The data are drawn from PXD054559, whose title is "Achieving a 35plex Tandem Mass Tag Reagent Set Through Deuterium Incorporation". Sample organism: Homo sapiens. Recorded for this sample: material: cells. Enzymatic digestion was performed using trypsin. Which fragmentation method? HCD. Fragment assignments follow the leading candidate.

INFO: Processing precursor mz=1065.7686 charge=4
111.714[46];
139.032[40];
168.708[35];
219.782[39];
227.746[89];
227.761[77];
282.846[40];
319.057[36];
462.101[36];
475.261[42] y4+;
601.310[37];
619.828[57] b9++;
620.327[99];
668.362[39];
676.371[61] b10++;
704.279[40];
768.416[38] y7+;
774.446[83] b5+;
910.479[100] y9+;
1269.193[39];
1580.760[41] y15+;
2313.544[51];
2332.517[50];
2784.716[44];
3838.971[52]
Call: [TMTpro]-QAAAQPHTEIPEGTTAEEAGIGDTPSLEDEAAGHVTQAR
Certainty: possible